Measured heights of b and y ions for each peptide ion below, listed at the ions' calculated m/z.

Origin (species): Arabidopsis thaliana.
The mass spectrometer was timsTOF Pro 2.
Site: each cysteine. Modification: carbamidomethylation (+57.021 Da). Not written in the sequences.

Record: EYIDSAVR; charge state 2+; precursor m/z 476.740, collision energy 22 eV
peak 274.187 / 60 "y2"
peak 345.224 / 70 "y3"
peak 432.257 / 67 "y4"
peak 547.283 / 100 "y5"
peak 660.367 / 74 "y6"

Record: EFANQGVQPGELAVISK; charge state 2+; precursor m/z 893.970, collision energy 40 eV
peak 234.145 / 96 "y2"
peak 277.118 / 100 "b2"
peak 347.229 / 48 "y3"
peak 348.155 / 56 "b3"
peak 590.257 / 82 "b5"
peak 630.419 / 44 "y6"
peak 647.278 / 57 "b6"
peak 816.483 / 51 "y8"
peak 874.405 / 7 "b8"
peak 913.535 / 89 "y9"
peak 971.458 / 67 "b9"
peak 1041.594 / 64 "y10"
peak 1197.684 / 44 "y12"
peak 1270.606 / 16 "b12"
peak 1553.796 / 17 "b15"

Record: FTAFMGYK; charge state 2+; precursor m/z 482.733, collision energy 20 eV
peak 249.123 / 61 "b2"
peak 310.176 / 47 "y2"
peak 367.198 / 36 "y3"
peak 498.238 / 76 "y4"
peak 645.307 / 69 "y5"
peak 716.344 / 100 "y6"
peak 817.391 / 40 "y7"

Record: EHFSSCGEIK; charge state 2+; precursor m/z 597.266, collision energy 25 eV
peak 267.109 / 46 "b2"
peak 414.177 / 98 "b3"
peak 606.292 / 74 "y5"
peak 693.324 / 100 "y6"
peak 780.356 / 40 "y7"
peak 927.424 / 64 "y8"
peak 934.336 / 67 "b8"

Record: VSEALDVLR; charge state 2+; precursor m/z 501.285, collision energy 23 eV
peak 288.203 / 54 "y2"
peak 500.271 / 100 "b5"
peak 502.298 / 77 "y4"
peak 615.382 / 43 "y5"
peak 686.420 / 78 "y6"
peak 815.462 / 82 "y7"
peak 902.494 / 98 "y8"

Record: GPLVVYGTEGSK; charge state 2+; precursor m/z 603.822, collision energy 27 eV
peak 268.166 / 34 "b3"
peak 367.234 / 66 "b4"
peak 420.209 / 34 "y4"
peak 466.302 / 31 "b5"
peak 521.257 / 39 "y5"
peak 578.278 / 53 "y6"
peak 629.366 / 7 "b6"
peak 741.341 / 100 "y7"
peak 840.410 / 61 "y8"
peak 939.478 / 24 "y9"

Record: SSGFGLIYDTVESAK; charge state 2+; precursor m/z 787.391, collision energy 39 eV
peak 434.225 / 51 "y4"
peak 549.267 / 42 "b6"
peak 634.341 / 56 "y6"
peak 662.351 / 25 "b7"
peak 749.368 / 39 "y7"
peak 912.431 / 100 "y8"
peak 1025.515 / 33 "y9"
peak 1138.599 / 16 "y10"
peak 1140.557 / 20 "b11"
peak 1195.620 / 32 "y11"